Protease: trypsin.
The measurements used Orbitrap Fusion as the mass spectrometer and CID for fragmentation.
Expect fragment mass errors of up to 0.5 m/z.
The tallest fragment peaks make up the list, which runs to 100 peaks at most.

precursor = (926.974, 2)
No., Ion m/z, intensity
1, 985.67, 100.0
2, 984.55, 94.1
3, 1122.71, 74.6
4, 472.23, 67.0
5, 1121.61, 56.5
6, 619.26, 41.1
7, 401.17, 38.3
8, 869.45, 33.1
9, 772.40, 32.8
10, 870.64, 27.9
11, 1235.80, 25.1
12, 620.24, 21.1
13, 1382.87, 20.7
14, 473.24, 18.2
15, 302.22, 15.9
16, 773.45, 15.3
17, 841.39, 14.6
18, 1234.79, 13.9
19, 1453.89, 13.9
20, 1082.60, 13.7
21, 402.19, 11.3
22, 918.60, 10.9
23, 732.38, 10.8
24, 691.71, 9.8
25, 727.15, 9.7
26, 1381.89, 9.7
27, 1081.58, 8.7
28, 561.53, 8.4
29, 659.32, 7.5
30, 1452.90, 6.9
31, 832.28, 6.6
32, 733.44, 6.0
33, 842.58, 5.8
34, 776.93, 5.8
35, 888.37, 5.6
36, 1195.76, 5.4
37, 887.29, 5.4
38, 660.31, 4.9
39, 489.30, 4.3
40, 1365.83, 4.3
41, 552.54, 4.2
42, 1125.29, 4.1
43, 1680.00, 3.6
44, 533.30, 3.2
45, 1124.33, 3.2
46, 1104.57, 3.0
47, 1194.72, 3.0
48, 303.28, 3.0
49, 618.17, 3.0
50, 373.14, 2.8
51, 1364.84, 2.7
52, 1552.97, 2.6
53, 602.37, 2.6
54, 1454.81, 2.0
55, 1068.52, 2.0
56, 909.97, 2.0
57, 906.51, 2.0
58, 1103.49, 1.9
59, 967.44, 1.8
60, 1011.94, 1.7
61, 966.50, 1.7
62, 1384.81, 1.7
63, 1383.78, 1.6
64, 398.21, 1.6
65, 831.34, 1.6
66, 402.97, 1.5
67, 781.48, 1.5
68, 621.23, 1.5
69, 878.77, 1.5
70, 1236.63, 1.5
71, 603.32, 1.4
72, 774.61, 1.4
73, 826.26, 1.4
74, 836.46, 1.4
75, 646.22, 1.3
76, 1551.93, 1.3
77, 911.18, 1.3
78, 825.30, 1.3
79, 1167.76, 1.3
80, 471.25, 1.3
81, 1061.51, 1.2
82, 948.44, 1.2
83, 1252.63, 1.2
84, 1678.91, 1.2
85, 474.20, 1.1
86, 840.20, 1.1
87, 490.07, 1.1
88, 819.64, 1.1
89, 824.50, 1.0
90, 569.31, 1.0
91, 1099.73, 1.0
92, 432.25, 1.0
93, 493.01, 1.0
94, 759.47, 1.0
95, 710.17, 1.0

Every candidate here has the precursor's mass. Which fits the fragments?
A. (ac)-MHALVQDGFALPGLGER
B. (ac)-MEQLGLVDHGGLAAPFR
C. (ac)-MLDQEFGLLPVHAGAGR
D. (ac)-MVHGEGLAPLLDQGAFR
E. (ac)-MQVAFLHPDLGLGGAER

The answer is (ac)-MQVAFLHPDLGLGGAER, option E. Count the b and y ions that match: 5 for A, 9 for B, 7 for C, 3 for D and 30 for E.

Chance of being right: 0.99
Marked peaks: 432.25 (y4), 489.30 (y5), 659.32 (y7), 772.40 (y8), 984.55 (y10), 1121.61 (y11), 561.53 (y11++), 1234.79 (y12), 1381.89 (y13), 691.71 (y13++), 1452.90 (y14), 727.15 (y14++), 1680.00 (y16), 302.22 (b2), 401.17 (b3), 472.23 (b4), 619.26 (b5), 732.38 (b6), 869.45 (b7), 1081.58 (b9), 1194.72 (b10), 1104.57 (y11-NH3), 373.14 (a3), 841.39 (a7), 402.19 (b3 isotope), 473.24 (b4 isotope), 620.24 (b5 isotope), 733.44 (b6 isotope), 773.45 (y8 isotope)